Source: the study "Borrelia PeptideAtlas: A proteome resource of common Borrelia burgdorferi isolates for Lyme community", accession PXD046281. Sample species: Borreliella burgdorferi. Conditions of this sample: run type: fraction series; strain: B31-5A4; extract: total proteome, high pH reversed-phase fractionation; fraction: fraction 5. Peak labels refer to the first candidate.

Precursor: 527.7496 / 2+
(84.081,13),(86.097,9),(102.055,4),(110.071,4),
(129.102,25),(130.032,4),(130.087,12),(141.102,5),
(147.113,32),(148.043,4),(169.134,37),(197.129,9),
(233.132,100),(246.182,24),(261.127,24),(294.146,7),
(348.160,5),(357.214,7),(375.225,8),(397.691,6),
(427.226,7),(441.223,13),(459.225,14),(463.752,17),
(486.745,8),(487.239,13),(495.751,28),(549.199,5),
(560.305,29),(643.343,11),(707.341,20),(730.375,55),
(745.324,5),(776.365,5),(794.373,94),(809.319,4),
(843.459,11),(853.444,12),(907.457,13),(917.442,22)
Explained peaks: {"84.08": "K-NH3 immonium", "86.10": "L/I immonium", "102.06": "E immonium", "129.10": "y1-H2O", "130.09": "y1-NH3", "147.11": "y1", "197.13": "b2-CH4SO", "233.13": "a2", "246.18": "y2", "261.13": "b2", "348.16": "b3", "357.21": "y3-H2O", "375.23": "y3", "397.69": "y7++", "495.75": "prec-CH4SO++", "560.31": "y5", "643.34": "y6-CH4SO", "707.34": "y6", "730.38": "y7-CH4SO", "745.32": "b7-CH4SO", "776.37": "y7-H2O", "794.37": "y7", "809.32": "b7", "843.46": "y8-CH4SO", "907.46": "y8"}
Candidates:
1. M[+15.9949]LSM[+15.9949]GQEVK | 99%
PTMs: oxidation on M1 and oxidation on M4
Molecular formula: C42H75N11O16S2
Calculated monoisotopic mass: 1053.4835 Da
Observed mass: 1053.485 Da
Residues the ladder does not order: G5-Q6